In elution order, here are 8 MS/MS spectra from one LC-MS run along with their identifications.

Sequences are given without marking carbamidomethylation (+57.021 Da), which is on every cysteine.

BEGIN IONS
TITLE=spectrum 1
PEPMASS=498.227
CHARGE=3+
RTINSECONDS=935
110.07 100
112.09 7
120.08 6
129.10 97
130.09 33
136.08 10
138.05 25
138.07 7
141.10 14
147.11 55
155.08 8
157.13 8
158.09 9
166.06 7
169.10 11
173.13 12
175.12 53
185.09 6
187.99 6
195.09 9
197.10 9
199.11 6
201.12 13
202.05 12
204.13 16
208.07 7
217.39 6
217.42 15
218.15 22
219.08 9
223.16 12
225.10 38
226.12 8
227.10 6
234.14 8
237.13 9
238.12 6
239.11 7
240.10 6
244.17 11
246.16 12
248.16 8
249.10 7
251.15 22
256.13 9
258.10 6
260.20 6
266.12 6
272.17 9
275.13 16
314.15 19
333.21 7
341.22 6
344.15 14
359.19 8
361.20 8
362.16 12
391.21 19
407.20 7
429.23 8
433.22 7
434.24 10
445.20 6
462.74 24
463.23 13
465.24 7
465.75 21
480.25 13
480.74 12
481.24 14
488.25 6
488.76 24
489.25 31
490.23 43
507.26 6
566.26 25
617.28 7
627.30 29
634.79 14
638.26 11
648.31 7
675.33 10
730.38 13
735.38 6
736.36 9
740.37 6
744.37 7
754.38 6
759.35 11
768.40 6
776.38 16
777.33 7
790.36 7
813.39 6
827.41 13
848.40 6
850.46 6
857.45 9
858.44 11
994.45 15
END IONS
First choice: SHHHGFDADRDAK (prob. 99%)
Annotated peaks: imm(H) (110.07) | y1-H2O (129.10) | y1 (147.11) | b2 (225.10) | y1-NH3 (130.09) | y10++ (566.26) | y2 (218.15) | y9 (994.45) | b3-H2O (344.15) | y11++ (634.79) | y2-NH3 (201.12) | b3 (362.16) | b11++ (638.26) | y6 (675.33) | a2 (197.10) | imm(R-NH3) (112.09) | y7 (790.36) | imm(F) (120.08)

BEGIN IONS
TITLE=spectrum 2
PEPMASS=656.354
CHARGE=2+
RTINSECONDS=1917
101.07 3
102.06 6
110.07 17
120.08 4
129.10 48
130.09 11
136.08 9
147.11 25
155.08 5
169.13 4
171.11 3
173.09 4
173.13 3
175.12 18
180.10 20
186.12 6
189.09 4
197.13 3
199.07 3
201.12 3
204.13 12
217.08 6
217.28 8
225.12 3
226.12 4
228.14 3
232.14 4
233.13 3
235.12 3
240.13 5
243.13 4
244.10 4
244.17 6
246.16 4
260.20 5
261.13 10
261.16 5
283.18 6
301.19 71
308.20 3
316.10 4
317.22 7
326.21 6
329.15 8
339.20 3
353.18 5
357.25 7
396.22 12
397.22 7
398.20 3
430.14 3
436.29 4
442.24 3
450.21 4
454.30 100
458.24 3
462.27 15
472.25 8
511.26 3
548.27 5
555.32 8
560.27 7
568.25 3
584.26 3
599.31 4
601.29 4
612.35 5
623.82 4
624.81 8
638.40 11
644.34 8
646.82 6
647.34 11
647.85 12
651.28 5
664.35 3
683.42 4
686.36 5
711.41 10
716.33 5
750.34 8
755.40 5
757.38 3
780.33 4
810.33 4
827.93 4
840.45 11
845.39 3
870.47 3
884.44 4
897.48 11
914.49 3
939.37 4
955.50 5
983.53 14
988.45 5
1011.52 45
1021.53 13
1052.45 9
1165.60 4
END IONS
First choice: RGDIIGVEGNPGK (prob. 99%)
Annotated peaks: y3 (301.19) | y1-H2O (129.10) | b10 (1011.52) | y1 (147.11) | a10 (983.53) | y2 (204.13) | parent-H2O++ iso1 (647.85) | parent-H2O++ (647.34) | y1-NH3 (130.09) | b8 (840.45) | b9 (897.48) | b7 (711.41) | y5 (472.25) | b3 (329.15) | b5 (555.32) | y4-H2O (397.22) | y3-H2O (283.18) | imm(E) (102.06) | y2-H2O (186.12) | b6 (612.35) | y6 (601.29) | a7 (683.42) | b12 (1165.60) | y6-NH3 (584.26) | y9 (870.47) | b4 (442.24) | y4-NH3 (398.20) | y8 (757.38)

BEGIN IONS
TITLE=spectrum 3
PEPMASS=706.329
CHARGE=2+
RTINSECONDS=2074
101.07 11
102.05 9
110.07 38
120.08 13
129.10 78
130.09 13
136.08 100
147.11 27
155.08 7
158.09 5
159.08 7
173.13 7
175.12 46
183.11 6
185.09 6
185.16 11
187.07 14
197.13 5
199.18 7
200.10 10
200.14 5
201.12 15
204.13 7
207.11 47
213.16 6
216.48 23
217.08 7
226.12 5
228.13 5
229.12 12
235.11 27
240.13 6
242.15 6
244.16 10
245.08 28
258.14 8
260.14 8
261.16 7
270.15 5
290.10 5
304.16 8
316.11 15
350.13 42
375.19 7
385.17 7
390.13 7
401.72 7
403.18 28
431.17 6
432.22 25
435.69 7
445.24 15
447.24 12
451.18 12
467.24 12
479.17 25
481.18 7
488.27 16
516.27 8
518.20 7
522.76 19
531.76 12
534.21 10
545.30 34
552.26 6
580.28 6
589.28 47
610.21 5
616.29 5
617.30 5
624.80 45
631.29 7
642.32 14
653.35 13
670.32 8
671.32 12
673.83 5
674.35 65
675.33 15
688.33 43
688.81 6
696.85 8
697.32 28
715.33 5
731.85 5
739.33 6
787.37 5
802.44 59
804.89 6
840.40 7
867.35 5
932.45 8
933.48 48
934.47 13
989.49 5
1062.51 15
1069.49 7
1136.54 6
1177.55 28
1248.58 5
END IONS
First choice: YADEMKEIQER (prob. 99%)
Annotated peaks: imm(Y) (136.08) | y5 (674.35) | y6 (802.44) | y7 (933.48) | a2 (207.11) | y9++ (589.28) | y1 (175.12) | y10++ (624.80) | b3 (350.13) | y4 (545.30) | y9 (1177.55) | internal DE (245.08) | parent-H2O++ (697.32) | b2 (235.11) | y3 (432.22) | b4 (479.17) | y8-H2O++ (522.76) | internal ADE (316.11) | internal AD (187.07) | y7++ (467.24) | y8++ (531.76) | a4 (451.18) | imm(Q) (101.07) | imm(E) (102.05) | y2 (304.16) | internal MK (260.14) | internal KE (258.14) | y6++ (401.72) | internal DE-CO (217.08) | internal AD-CO (159.08) | internal KE-H2O (240.13) | internal IQ (242.15) | b5 (610.21) | y1-NH3 (158.09) | y10 (1248.58) | y10-NH3++ (616.29) | b7 (867.35)

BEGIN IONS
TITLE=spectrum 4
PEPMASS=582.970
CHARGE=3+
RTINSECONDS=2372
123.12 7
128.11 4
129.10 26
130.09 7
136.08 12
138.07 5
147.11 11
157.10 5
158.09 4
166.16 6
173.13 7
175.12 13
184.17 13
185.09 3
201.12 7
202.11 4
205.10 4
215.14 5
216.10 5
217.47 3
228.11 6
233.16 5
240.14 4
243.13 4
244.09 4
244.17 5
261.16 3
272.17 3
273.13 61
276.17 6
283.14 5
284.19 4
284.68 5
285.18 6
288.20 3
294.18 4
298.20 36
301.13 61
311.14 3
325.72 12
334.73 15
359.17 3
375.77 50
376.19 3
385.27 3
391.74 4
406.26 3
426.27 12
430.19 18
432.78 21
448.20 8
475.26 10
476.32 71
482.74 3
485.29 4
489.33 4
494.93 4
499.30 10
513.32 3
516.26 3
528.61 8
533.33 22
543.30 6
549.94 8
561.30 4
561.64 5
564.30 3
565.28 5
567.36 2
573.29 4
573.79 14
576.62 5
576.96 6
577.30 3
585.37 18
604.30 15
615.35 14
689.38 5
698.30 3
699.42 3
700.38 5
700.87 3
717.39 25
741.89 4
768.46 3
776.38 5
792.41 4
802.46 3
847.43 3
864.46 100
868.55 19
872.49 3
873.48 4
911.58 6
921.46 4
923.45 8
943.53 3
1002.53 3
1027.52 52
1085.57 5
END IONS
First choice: VTM[Oxidation]GKEPPHLM[Oxidation]SIFK (prob. 90%)
Annotated peaks: y1-H2O (129.10) | y1 (147.11) | y14+++ (549.94) | b2 (201.12) | y1-NH3 (130.09) | a2 (173.13) | y9++ (543.30) | parent-H2O+++ (576.96) | parent-CH4SO+++ (561.64) | y9 (1085.57) | y12++ (700.38) | y2 (294.18) | y13+++ (516.26) | parent-NH3+++ (577.30)
Probable co-eluting peptide: HYFIEVNSR [z=2] - y1 (175.12) | b2 (301.13) | y3 (376.19) | b3 (448.20) | y4 (475.26) | y5 (604.30) | y6 (717.39) | y7 (864.46) | y8 (1027.52)

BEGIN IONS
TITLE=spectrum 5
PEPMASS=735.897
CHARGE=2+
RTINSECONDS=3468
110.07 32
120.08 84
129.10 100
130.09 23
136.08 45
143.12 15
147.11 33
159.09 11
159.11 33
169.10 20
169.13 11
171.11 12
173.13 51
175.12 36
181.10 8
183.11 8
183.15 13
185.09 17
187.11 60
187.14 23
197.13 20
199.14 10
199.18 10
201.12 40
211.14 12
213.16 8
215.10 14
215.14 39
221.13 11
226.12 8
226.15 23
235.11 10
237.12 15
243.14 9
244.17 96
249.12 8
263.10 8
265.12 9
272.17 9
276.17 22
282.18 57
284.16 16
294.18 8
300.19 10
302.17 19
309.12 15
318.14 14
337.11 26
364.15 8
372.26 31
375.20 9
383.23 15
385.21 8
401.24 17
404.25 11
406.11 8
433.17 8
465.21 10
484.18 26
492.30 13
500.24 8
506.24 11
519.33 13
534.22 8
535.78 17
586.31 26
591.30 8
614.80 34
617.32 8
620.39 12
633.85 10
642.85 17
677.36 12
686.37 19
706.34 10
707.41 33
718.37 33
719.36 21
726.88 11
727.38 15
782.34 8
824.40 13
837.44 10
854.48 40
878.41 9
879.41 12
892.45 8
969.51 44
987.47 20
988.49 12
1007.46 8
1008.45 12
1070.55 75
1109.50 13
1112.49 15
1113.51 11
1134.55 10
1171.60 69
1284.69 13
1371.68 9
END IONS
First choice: VSLTTDFSTFKPK (prob. 99%)
Annotated peaks: y1-H2O (129.10) | y2 (244.17) | imm(F) (120.08) | y9 (1070.55) | y10 (1171.60) | b2 (187.11) | b3-H2O (282.18) | internal SL-CO (173.13) | y8 (969.51) | internal SL (201.12) | y7 (854.48) | internal LT (215.14) | y1 (147.11) | a2 (159.11) | y6 (707.41) | y3 (372.26) | y10++ (586.31) | y2-H2O (226.15) | internal LT-CO (187.14) | y1-NH3 (130.09) | internal FK (276.17) | b2-H2O (169.10) | internal LT-H2O (197.13) | internal SLT (302.17) | y12++ (686.37) | y9++ (535.78) | b4 (401.24) | y11++ (642.85) | internal SLT-H2O (284.16) | b4-H2O (383.23) | parent-NH3++ (727.38) | y11 (1284.69) | y4 (519.33) | y12-H2O++ (677.36) | internal TF-CO (221.13) | y11-H2O++ (633.85) | internal FS (235.11) | b3 (300.19) | b6 (617.32) | internal TF (249.12) | internal SL-H2O (183.11) | internal TDF (364.15) | internal DF (263.10)

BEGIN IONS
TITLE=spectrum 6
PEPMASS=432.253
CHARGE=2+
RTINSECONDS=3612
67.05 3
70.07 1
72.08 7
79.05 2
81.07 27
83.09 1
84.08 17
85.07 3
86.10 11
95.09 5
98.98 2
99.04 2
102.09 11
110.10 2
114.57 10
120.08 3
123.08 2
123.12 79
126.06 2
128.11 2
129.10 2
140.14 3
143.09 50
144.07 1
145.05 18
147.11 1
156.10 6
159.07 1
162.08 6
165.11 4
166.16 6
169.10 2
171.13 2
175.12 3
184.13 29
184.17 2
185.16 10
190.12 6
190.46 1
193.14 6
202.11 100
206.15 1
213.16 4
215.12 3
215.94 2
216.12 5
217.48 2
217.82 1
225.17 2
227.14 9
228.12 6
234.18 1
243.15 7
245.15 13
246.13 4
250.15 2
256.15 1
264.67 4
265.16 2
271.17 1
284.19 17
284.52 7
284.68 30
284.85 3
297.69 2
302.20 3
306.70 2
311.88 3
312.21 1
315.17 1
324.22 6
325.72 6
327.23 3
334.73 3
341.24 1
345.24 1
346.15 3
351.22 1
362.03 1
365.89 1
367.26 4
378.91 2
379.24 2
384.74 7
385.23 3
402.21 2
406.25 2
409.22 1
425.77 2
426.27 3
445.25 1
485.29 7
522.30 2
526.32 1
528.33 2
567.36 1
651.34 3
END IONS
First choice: VLELFSR (prob. 85%)
Annotated peaks: imm(L/I) (86.10) | a2 (185.16) | imm(V) (72.08) | b2 (213.16) | y5 (651.34) | y1 (175.12) | imm(F) (120.08) | y4 (522.30) | y3 (409.22)

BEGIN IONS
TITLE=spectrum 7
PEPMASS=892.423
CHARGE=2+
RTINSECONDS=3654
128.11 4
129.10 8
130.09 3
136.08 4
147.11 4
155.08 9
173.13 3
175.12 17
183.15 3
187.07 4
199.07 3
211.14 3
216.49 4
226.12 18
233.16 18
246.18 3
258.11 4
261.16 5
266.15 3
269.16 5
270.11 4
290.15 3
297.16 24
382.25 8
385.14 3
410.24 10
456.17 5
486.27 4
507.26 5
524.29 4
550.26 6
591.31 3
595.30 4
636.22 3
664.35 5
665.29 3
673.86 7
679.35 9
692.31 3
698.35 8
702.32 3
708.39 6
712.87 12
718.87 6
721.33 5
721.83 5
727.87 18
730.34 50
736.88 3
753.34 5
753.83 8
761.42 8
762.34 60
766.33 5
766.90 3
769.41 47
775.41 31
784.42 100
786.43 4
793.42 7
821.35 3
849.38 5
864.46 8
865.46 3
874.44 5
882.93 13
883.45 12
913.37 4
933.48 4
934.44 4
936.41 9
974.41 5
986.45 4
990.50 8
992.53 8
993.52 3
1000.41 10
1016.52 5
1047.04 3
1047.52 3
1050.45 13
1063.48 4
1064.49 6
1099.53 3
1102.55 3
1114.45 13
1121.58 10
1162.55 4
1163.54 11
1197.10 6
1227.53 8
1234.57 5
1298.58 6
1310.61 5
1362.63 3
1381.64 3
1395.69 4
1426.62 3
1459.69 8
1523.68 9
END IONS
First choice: FIPGAALNSM[Oxidation]TDM[Oxidation]LDR (prob. 99%)
Annotated peaks: y14++ (762.34) | internal PGAA (297.16) | internal PGA (226.12) | a2 (233.16) | y1 (175.12) | y9-CH4SO (1050.45) | y9 (1114.45) | y10-CH4SO (1163.54) | internal PGAAL (410.24) | y8 (1000.41) | y8-CH4SO (936.41) | y14 (1523.68) | y14-CH4SO (1459.69) | y10 (1227.53) | y14-NH3++ (753.83) | y4 (550.26) | b12 (1234.57) | y14-H2O++ (753.34) | y6 (766.33) | y7-CH4SO (849.38) | b2 (261.16) | b5 (486.27) | y7 (913.37) | y13-CH4SO (1362.63) | y2 (290.15) | y5 (665.29) | y13 (1426.62)

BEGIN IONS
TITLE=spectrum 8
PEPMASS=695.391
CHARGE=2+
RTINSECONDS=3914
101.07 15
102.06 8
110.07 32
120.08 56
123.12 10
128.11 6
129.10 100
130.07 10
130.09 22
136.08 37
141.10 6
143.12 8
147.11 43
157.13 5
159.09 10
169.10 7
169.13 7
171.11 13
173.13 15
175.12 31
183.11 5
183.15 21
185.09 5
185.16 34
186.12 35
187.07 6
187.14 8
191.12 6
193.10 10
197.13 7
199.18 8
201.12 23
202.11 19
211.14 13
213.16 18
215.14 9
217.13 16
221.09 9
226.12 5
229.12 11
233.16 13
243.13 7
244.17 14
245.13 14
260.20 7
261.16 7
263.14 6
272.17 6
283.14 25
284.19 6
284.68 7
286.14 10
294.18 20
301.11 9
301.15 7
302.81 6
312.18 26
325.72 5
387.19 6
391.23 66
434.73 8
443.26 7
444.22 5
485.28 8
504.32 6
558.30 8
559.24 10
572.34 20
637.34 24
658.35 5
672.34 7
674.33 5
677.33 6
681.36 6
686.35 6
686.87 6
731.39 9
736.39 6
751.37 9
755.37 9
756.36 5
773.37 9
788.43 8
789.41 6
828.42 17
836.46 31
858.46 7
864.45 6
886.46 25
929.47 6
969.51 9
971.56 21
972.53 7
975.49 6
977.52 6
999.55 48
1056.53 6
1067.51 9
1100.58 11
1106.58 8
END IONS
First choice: RATDDITLLPFK (prob. 99%)
Annotated peaks: y1-H2O (129.10) | y3 (391.23) | imm(F) (120.08) | b9 (999.55) | y1 (147.11) | b8 (886.46) | y1-NH3 (130.09) | a9 (971.56) | y2 (294.18) | b5 (559.24) | b7 (773.37) | b7-H2O (755.37) | b8-H2O++ (434.73) | b6 (672.34) | b7++ (387.19) | y4 (504.32) | b7-NH3 (756.36) | b4 (444.22)

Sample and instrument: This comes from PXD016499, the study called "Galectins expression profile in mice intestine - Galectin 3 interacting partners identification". Sample source (organism): Mus musculus. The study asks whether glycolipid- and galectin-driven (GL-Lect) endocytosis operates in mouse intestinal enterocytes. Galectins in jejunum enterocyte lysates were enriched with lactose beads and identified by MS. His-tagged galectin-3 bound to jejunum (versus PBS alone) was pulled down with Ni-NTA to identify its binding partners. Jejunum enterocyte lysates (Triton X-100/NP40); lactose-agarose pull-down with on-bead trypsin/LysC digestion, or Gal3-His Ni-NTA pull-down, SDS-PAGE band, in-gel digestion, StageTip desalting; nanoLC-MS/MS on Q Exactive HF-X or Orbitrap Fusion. The sample was digested using trypsin. Fragmentation was carried out by HCD.